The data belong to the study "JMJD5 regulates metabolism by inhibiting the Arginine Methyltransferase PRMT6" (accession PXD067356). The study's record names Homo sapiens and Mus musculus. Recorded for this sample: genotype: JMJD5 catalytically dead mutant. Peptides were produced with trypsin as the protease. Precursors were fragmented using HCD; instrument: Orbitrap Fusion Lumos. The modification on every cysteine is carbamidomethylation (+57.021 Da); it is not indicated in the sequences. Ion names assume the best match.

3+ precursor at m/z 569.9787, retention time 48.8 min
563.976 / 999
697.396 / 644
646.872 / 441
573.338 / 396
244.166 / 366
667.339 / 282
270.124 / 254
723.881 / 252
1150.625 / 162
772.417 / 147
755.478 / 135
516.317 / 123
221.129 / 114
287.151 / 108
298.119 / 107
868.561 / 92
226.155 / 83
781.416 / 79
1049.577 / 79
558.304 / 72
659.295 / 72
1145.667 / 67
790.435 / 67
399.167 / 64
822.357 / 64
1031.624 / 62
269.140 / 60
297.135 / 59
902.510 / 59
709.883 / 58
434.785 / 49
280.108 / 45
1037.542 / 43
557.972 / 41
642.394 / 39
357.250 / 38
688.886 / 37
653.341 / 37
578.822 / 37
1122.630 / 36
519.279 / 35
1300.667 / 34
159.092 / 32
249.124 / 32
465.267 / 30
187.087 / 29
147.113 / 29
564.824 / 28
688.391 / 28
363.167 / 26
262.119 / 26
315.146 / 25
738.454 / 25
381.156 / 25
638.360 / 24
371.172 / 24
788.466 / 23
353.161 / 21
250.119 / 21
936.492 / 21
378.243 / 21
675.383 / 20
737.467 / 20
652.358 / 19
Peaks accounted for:
- y1, 147.113
- y2, 244.166
- y3, 357.250
- y5, 642.394
- y6, 755.478
- y6^2+, 378.243
- y7, 868.561
- y7^2+, 434.785
- y8, 1031.624
- y8^2+, 516.317
- y9, 1145.667
- y9^2+, 573.338
- y10^2+, 646.872
- y11^2+, 697.396
- y11^3+, 465.267
- y12^2+, 790.435
- b2, 315.146
- b12^2+, 781.416
- y2-18, 226.155
- y6-18, 737.467
- y6-17, 738.454
- y9-17^2+, 564.824
- y10-17^2+, 638.360
- y11-18^2+, 688.391
- y11-17^2+, 688.886
- b2-18, 297.135
- b2-17, 298.119
- b3-17, 399.167
- b5-18, 659.295
- b6-18, 822.357
- b10-18^2+, 667.339
- b11-18^2+, 723.881
- a2, 287.151
- p-18^3+, 563.976
- internal TF-28, 221.129
- internal TF, 249.124
- internal FN, 262.119
- internal TFN, 363.167
- imm W, 159.092
Ranking:
1) QWTFNYILRELPK [0.99]
Elemental formula: C82H122N20O20
Precursor error: -0.1 ppm
Intensity explained: 79%
Species: Homo sapiens
Observed mass: 1706.914 Da
Order not fixed by the main ion series: R9-E10